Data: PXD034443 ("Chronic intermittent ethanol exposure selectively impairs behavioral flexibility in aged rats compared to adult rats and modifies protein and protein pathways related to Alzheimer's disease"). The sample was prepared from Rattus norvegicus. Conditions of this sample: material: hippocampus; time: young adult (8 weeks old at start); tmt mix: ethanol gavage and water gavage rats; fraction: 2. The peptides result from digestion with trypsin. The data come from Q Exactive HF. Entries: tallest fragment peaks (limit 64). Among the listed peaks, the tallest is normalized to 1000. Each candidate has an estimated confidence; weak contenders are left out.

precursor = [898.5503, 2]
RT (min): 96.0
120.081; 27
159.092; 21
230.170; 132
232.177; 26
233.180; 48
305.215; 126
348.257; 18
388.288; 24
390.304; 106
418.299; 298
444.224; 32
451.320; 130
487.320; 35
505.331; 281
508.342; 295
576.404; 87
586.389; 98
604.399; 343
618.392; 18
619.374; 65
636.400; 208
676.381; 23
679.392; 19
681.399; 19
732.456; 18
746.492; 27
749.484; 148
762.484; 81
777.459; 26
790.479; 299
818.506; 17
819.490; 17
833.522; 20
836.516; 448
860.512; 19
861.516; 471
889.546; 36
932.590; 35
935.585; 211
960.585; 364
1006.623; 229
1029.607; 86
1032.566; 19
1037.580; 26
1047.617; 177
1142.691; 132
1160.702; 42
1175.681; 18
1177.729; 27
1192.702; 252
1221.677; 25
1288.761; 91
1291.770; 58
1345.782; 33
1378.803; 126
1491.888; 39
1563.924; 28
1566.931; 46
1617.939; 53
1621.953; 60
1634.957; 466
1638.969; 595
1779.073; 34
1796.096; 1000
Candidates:
1) [+304.2071]-LSVWAVSLQGK[+304.2071] (0.99)
Monoisotopic mass: 1795.0853 Da; Error: +0.4 ppm; Matched intensity: 78%; Backbone bonds with an ion: 10 of 10; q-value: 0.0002; Source protein: Tectonin beta-propeller repeat-containing protein 1 (Tecpr1, Q3ZBA0); Protein positions: 209-219; Residues whose order the peaks leave open: none
Identified fragments: imm W at 159.092, tag ion at 305.215, a1 at 390.304, b1 at 418.299, internal-SVWA at 444.224, y1 at 451.320, b2-H2O at 487.320, b2 at 505.331, y2 at 508.342, a3 at 576.404, b3-H2O at 586.389, b3 at 604.399, y3-H2O at 618.392, y3-NH3 at 619.374, y3 at 636.400, y4-NH3 at 732.456, y4 at 749.484, a4 at 762.484, b4 at 790.479, y5-H2O at 818.506, y5-NH3 at 819.490, a5 at 833.522, y5 at 836.516, b5 at 861.516, parent-H2O²⁺ at 889.546, a6 at 932.590, y6 at 935.585, b6 at 960.585, y7 at 1006.623, b7-H2O at 1029.607, b7 at 1047.617, b8-H2O at 1142.691, b8 at 1160.702, y8-NH3 at 1175.681, y8 at 1192.702, b9 at 1288.761, y9 at 1291.770, b10 at 1345.782, y10 at 1378.803, parent at 1796.096